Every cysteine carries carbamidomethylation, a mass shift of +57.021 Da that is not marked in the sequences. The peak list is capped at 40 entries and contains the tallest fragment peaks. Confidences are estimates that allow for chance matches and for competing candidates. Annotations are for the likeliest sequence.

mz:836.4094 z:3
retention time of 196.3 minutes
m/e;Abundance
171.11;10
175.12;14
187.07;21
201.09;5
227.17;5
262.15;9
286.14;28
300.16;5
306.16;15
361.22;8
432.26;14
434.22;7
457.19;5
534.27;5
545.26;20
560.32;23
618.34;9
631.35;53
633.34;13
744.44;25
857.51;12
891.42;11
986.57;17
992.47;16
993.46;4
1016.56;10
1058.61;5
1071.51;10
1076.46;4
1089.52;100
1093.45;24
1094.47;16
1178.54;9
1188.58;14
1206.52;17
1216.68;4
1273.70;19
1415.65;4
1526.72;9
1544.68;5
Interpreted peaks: 1089.52 [y9], 1093.45 [b10], 545.26 [y9^2], 1206.52 [b11], 992.47 [y8], 306.16 [y2], 175.12 [y1], 1188.58 [y10], 633.34 [y5], 891.42 [y7], 1071.51 [y9-H2O], 1178.54 [a11], 300.16 [int(GEI)], 227.17 [int(IL)], 457.19 [int(PTEE)], 534.27 [y4]
Suggested sequence: LAGMEEEFGEILVPTEEVVEMR (prob. 90%)
Modifications: none | Backbone bonds with an ion: 10 of 21 | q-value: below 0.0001 | Organism: Pseudomonas aeruginosa
Apparently also in the isolation window: DAVIGSLADIVAITEGK/2 at m/z 836.46, with 187.07 [b2], 286.14 [b3], 434.22 [y4], 618.34 [y6], 1016.56 [y10], 1216.68 [y12], 1273.70 [y13]

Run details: The sample was obtained from Pseudomonas aeruginosa PAO1. Recorded for this sample: material: cells; medium: M9 minimal medium; time: 16 h (mid-log phase). Enzyme: trypsin. Instrument for these spectra: Q Exactive.